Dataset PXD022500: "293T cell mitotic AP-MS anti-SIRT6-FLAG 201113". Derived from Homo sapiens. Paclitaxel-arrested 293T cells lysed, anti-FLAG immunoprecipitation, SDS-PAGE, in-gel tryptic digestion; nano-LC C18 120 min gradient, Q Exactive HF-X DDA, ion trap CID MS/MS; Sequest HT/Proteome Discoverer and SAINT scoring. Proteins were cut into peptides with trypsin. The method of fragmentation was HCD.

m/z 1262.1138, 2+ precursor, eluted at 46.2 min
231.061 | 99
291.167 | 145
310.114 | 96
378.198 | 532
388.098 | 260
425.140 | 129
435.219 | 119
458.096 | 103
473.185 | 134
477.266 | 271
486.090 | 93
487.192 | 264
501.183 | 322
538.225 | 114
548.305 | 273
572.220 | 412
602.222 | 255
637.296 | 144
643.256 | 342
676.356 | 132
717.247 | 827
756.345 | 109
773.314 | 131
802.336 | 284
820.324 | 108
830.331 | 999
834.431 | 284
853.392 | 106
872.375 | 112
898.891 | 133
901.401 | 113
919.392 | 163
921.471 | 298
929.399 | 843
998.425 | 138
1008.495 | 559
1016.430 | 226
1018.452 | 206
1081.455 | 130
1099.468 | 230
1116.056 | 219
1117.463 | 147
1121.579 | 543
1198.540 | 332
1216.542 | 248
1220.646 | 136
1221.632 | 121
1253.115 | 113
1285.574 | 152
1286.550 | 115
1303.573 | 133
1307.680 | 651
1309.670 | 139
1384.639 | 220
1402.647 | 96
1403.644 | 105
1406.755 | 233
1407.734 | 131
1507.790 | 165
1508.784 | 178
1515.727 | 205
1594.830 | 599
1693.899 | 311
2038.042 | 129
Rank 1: YEH[Carbamidomethyl]DDIVSTVSVLSSGTQAVSGSK
Assignment confidence: possible
Alternative assignments: [Carbamidomethyl]-YEHDDIVSTVSVLSSGTQAVSGSK - unlikely
Matched peaks, assuming the first: y3 (291.167) | y4 (378.198) | y5 (477.266) | y6 (548.305) | y7 (676.356) | y9 (834.431) | y10 (921.471) | y11 (1008.495) | y12 (1121.579) | y13 (1220.646) | y14 (1307.680) | y15 (1406.755) | y16 (1507.790) | y17 (1594.830) | y18 (1693.899) | y22^2 (1116.056) | b3 (487.192) | b4 (602.222) | b5 (717.247) | b6 (830.331) | b7 (929.399) | b8 (1016.430) | b9 (1117.463) | b10 (1216.542) | b11 (1303.573) | b12 (1402.647) | b13 (1515.727) | b8-H2O (998.425) | b9-H2O (1099.468) | b10-H2O (1198.540) | b11-H2O (1285.574) | b12-H2O (1384.639) | a6 (802.336) | a7 (901.401) | precursor-H2O^2 (1253.115) | int. DD (231.061) | int. H[Carbamidomethyl]D (310.114) | int. H[Carbamidomethyl]DD (425.140) | int. H[Carbamidomethyl]DDI (538.225) | b12 iso1 (1403.644) | y16 iso1 (1508.784)